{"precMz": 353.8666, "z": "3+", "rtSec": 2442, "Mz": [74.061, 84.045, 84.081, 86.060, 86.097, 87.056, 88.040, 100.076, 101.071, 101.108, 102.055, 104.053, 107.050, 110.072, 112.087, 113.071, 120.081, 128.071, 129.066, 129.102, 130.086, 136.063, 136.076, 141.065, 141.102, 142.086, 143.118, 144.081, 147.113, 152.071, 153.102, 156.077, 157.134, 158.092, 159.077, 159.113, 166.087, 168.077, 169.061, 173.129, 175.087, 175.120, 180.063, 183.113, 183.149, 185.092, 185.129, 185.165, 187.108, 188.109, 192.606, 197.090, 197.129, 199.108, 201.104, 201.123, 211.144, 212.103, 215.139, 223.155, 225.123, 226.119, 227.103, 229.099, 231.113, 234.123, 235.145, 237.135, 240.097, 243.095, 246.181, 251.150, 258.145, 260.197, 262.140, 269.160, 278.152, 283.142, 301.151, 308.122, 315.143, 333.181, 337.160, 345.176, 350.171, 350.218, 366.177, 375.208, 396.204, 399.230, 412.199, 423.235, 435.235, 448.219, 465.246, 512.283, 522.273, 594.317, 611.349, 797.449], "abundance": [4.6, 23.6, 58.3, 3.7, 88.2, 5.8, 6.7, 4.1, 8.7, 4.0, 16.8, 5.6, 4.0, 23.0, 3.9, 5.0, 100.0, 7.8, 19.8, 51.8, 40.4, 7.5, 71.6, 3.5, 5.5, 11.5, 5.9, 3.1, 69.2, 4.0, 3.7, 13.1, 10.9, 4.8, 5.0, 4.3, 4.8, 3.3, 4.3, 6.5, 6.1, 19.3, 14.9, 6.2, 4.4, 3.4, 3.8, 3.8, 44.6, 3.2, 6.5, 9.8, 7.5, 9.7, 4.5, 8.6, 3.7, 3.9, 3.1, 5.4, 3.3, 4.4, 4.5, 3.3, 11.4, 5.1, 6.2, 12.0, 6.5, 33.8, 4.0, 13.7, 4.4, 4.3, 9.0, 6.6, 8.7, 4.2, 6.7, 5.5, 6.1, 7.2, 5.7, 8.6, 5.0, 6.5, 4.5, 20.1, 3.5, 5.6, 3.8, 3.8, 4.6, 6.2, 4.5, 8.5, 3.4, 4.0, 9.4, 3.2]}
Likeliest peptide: VYK(cm)VHLDK (75%)
Interpreted peaks:
ion	m/z
y1++	74.06
immonium K-NH3	84.08
immonium L/I	86.10
immonium D	88.04
immonium K	101.11
immonium H	110.07
y1-H2O+	129.10
y1-NH3+	130.09
immonium Y	136.08
y1+	147.11
b3++	225.12
a2+	235.15
y2+	262.14
int VHL	350.22
int HLD	366.18
y6++	399.23
int K(cm)VH	423.24
int VHLD	465.25
y4+	512.28
y5-NH3+	594.32
y5+	611.35
y6+	797.45

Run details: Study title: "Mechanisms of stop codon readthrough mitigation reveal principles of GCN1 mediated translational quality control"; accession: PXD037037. Species in the dataset: Caenorhabditis elegans and Homo sapiens. The digestion used trypsin. Acquired on Q Exactive HF with HCD.